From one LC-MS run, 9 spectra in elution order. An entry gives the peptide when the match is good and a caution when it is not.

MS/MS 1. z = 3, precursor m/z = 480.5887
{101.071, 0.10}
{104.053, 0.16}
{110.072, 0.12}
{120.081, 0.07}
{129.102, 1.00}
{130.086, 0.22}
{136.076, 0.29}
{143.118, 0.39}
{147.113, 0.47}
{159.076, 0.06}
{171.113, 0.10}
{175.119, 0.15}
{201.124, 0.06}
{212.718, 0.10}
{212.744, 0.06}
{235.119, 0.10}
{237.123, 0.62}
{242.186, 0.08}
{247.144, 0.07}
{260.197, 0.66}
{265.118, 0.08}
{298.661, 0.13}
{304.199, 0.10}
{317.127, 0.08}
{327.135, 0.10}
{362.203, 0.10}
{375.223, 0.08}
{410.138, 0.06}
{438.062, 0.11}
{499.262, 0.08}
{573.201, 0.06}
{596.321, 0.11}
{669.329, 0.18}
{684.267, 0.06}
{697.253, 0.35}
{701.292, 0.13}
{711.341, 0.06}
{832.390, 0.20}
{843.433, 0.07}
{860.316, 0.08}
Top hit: GIMNAIKDPHASGK isolated at M+1, probability 0.90
Bond coverage: 6 of 13; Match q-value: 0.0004; From protein: NADH dehydrogenase [ubiquinone] 1 alpha subcomplex subunit 9, mitochondrial (NDUFA9, F7B597); Residues: 248-261
Assignments:
imm M	104.053
imm H	110.072
y1-H2O	129.102
y1-NH3	130.086
a2	143.118
y1	147.113
b2	171.113
y6^2	298.661
int(MNA)	317.127
y4	362.203
y5	499.262
y7	711.341
b8	843.433

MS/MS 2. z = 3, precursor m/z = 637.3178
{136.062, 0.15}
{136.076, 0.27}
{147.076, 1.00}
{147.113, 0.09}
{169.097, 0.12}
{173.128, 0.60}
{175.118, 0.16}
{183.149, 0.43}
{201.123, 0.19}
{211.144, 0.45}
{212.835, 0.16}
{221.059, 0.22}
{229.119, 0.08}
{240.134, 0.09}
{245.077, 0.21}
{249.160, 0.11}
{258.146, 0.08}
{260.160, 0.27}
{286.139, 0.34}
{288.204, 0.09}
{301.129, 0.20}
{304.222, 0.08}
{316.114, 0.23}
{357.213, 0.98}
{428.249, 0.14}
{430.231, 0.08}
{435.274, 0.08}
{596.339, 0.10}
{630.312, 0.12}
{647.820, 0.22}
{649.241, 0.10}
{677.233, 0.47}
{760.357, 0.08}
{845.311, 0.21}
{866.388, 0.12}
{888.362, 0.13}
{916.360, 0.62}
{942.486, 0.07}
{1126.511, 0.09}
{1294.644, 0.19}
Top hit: SLDEAVPAEGEKEHELR isolated at M+1, probability 0.55
Assignments:
a2	173.128
y1	175.118
b2	201.123
y2	288.204
y11^2	647.820
y11	1294.644

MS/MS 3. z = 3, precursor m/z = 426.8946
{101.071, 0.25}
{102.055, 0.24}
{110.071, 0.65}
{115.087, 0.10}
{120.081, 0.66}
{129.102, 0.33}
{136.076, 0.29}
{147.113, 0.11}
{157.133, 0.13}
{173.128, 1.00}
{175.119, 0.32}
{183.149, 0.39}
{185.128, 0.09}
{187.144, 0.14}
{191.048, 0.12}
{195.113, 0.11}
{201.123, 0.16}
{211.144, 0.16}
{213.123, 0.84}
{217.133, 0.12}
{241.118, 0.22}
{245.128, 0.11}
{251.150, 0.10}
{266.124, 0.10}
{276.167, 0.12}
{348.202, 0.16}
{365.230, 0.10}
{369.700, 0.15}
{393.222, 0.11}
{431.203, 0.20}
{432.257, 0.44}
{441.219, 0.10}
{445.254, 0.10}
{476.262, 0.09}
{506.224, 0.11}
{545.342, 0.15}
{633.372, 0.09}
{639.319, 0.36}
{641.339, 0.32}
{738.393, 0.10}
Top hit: KDDFVELGVTR, probability 0.99
Bond coverage: 5 of 10; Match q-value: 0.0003; From protein: SH3 and multiple ankyrin repeat domains protein 3 (SHANK3, A0A5F4W1V6); Residues: 1731-1741; Peptide ends: one end was not made by the enzyme
Assignments:
imm E	102.055
imm F	120.081
y1	175.119
y2	276.167
y4	432.257
b4	506.224
y5	545.342

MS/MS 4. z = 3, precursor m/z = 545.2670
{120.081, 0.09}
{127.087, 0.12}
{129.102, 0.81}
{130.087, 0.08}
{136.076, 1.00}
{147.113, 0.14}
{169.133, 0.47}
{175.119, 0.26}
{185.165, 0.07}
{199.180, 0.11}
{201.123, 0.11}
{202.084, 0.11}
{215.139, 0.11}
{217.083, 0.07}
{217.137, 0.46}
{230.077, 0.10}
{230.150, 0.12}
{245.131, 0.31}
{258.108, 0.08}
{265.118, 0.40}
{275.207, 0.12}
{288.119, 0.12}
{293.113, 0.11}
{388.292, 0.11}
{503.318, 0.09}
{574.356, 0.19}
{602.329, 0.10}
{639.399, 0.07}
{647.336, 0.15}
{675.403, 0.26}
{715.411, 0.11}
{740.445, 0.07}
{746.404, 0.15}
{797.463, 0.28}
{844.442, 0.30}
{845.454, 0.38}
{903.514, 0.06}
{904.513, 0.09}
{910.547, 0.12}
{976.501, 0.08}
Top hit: YEDSNN[Deamidated]LGTTHLLR, probability 0.40 / YEDSN[Deamidated]NLGTTHLLR, probability 0.40
The doubt is over which residue is modified.
Assignments for the leading candidate:
imm Y	136.076
y1	175.119
a2	265.118
b2	293.113
y5	639.399
y6	740.445
y7	797.463
y8	910.547

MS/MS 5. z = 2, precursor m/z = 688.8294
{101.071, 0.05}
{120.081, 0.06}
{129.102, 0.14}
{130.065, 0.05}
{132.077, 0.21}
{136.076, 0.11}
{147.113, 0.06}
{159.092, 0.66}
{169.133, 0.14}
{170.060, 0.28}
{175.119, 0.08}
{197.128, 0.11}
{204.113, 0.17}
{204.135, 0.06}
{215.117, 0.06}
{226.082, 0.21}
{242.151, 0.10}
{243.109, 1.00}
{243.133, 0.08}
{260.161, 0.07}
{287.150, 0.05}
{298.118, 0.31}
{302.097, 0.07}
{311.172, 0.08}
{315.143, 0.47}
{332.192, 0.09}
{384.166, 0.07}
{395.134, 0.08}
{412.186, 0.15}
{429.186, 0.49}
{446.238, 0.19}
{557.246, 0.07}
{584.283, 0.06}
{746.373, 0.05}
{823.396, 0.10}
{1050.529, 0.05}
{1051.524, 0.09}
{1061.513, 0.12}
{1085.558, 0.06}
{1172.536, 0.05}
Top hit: WQSEVDDAIQGK isolated at M+1, probability 0.90
Bond coverage: 5 of 11; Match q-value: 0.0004; From protein: HECT domain E3 ubiquitin protein ligase 4 (HECTD4, F7I5Y7); Residues: 1388-1399
Assignments:
imm Q	101.071
y1-H2O	129.102
y1	147.113
imm W	159.092
y2	204.135
a2	287.150
b2-NH3	298.118
int(DDA)	302.097
b2	315.143
y3	332.192
b3-H2O	384.166
y7	746.373
y10	1061.513
b10	1172.536

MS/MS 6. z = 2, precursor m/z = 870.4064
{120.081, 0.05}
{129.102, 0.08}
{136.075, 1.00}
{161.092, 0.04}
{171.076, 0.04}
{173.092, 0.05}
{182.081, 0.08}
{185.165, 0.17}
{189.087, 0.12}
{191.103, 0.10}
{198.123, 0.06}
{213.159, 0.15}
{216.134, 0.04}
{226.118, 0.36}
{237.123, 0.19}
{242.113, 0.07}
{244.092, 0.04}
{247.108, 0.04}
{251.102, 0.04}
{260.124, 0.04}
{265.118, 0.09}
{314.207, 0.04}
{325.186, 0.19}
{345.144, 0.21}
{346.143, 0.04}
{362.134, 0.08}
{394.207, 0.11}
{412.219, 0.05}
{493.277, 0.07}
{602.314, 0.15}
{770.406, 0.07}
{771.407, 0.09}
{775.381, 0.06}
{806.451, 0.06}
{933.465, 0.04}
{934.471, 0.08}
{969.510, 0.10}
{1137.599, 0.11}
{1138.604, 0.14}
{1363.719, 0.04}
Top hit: IVTSASTDLQDYTYY, probability 0.80
Assignments:
imm Y	136.075
y1	182.081
a2	185.165
b2	213.159
int(TSA-H2O)	242.113
int(TSA)	260.124
b3	314.207
y2	345.144
b8	775.381

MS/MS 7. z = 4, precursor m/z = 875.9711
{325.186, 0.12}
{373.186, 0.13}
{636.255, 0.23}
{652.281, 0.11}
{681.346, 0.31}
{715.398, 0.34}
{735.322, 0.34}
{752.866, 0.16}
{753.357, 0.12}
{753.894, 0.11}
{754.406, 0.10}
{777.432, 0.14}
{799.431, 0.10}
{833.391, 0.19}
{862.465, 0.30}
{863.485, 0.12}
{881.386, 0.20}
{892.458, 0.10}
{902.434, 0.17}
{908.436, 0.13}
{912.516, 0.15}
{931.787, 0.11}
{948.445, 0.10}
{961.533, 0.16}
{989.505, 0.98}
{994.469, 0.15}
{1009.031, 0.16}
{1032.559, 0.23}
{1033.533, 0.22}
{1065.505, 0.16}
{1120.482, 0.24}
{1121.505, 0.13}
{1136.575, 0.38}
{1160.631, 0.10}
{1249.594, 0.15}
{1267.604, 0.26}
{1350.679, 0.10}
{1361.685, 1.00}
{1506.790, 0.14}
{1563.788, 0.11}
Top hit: IKQDSNLIGPEGGVLSSTVVPQVQAVFPEGALTK, carrying a sodium ion in place of a proton (+21.982 Da) at an undetermined site, probability 0.40
Assignments:
y7	715.398
b7	799.431
y8	862.465
b8	912.516
y9	961.533
b20^2	1009.031
y11	1160.631
b29^2	1506.790

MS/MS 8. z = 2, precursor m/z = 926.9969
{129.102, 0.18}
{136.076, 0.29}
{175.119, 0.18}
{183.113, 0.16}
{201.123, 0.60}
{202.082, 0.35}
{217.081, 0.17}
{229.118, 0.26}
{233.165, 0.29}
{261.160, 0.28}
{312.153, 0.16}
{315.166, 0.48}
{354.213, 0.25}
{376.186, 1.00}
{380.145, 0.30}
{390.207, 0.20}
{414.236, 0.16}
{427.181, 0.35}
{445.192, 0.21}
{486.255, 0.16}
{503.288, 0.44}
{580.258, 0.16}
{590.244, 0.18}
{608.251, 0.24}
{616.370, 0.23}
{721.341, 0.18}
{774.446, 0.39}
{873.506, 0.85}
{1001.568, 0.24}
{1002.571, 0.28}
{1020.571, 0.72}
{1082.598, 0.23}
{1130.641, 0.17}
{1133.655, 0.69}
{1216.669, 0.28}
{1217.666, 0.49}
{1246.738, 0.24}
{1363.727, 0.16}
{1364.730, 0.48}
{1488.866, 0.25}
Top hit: LFDIFSQ[Deamidated]QVATVIQSR, probability 0.55 / LFDIFSQQ[Deamidated]VATVIQSR, probability 0.25 / LFDIFSQQVATVIQSR isolated at M+1, probability 0.20
Assignments for the leading candidate:
y1	175.119
a2	233.165
b2	261.160
b3	376.186
y3	390.207
y4	503.288
y7	774.446
y8	873.506
y9	1001.568
y9 13C	1002.571
y11	1217.666
y12	1364.730

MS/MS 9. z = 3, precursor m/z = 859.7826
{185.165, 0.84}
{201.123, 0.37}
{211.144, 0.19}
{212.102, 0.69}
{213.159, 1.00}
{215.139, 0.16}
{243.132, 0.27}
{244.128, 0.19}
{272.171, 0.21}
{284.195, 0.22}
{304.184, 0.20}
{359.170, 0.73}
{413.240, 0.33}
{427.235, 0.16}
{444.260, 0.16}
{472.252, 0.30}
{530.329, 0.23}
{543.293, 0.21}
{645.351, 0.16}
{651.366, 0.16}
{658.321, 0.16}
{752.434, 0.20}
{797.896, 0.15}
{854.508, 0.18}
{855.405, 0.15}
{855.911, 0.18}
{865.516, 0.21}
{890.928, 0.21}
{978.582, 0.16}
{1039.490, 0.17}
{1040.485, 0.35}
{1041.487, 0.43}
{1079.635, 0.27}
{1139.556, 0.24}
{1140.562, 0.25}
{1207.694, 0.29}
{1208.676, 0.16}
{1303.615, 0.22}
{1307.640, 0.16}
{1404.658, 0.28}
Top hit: VILPNFLAN[Deamidated]GGDGFQM[Oxidation]IKDELLR, probability 0.90
Bond coverage: 6 of 22; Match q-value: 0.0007; From protein: 5'-nucleotidase (NT5E, U3CHA0); Residues: 495-517
Assignments:
a2	185.165
b2	213.159
int(PNF)	359.170
int(LPNF)	472.252
y4	530.329
int(PNFLA)	543.293
y5	645.351
int(PNFLAN[Deamidated])	658.321
y14^2	797.896
y15^2	855.405
y15^2 13C	855.911
y16^2	890.928

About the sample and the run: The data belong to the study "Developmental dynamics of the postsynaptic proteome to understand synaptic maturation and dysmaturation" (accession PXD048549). Organisms in this study: Callithrix jacchus and Mus musculus. Sample conditions: health: normal; time: adult; extract: postsynaptic density fraction. The protease used was trypsin. Fragment spectra were generated by HCD and measured on Q Exactive HF-X.